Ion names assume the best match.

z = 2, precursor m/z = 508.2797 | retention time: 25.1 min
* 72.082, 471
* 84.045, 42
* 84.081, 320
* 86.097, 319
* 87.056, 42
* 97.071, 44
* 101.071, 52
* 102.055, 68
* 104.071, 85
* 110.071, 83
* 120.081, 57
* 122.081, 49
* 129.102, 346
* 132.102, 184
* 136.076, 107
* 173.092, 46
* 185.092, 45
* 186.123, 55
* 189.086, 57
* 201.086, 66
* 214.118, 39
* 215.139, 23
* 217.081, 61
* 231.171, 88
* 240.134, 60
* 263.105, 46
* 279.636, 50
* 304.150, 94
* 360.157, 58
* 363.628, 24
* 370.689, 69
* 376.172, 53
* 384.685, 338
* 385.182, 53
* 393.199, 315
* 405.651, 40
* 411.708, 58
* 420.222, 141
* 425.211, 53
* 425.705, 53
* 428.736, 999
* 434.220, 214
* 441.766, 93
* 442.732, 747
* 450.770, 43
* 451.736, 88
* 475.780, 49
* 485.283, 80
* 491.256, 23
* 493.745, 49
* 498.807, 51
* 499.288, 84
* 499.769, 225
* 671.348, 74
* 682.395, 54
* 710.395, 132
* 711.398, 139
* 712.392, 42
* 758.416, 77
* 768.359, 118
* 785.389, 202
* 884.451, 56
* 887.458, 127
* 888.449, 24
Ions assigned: y1 +L (132.10) | y2 +V (231.17) | y6 (758.42) | y7 +E (887.46) | b5 (671.35) | b6 +N (785.39) | b6++ (393.20) | b7 +V (884.45) | b7++ (442.73) | b2-H2O (240.13) | b6-NH3 (768.36) | b6-NH3++ (384.69) | b7-NH3++ (434.22) | parent-NH3++ (499.77) | int. NV-CO (186.12) | int. NV (214.12) | imm. V (72.08) | imm. E-H2O (84.05) | imm. K-NH3 (84.08) | imm. L/I (86.10) | imm. N (87.06) | imm. Q (101.07) | imm. E (102.06)
Potential peptides:
* KEREQNVL - 99%
Modified residues: none
Molecular formula: C42H74N14O15
Monoisotopic mass: 1014.5458 Da
Explained intensity: 53%
Bond coverage: 5 of 7
Source protein: Lymphoid-specific helicase (HELLS, Q9NRZ9)
Taxon: Homo sapiens
Neutral mass: 1014.545 Da
Order not fixed by the main ion series: R3-Q5

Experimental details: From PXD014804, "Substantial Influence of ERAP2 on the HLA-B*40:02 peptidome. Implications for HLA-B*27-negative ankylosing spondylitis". Sample: Homo sapiens. Sample details: strain: HMy2.C1R transfected with HLA-B*40:02; material: B lymphoblastoid cells; extract: HLA class I-bound peptides (W6/32 immunoaffinity, acid elution). Sample preparation did not include digestion with a protease. Peptides were fragmented with HCD and the spectra were recorded on Q Exactive.